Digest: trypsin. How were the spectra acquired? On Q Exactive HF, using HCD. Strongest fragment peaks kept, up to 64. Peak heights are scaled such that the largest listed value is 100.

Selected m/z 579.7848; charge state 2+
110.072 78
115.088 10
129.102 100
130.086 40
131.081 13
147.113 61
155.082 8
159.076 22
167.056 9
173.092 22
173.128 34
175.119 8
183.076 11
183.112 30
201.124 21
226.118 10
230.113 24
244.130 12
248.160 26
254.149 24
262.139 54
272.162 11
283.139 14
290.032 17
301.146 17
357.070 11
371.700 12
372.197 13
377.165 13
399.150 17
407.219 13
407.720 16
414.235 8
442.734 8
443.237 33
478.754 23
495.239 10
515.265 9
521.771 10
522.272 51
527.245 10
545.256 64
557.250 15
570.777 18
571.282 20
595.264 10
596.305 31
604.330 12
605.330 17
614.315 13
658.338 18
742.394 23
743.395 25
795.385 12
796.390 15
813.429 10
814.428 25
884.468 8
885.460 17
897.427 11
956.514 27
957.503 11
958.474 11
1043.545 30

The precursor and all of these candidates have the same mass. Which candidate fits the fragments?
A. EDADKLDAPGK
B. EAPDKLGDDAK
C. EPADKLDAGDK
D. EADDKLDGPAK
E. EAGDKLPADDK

Best fit: E

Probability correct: 0.99
Assigned peaks:
mz,ion
129.10,y(1)-H2O
545.26,y(5)
147.11,y(1)
262.14,y(2)
130.09,y(1)-NH3
596.31,b(6)-H2O
230.11,a(3)
173.09,a(2)
571.28,parent-H2O 2+ M+1
658.34,y(6)
570.78,parent-H2O 2+
399.15,int(PADD)
377.17,y(3)
614.32,b(6)
244.13,y(2)-H2O
183.08,b(2)-H2O
897.43,b(9)
958.47,y(9)
527.25,y(5)-H2O
515.27,y(10) 2+
414.24,int(GDKL)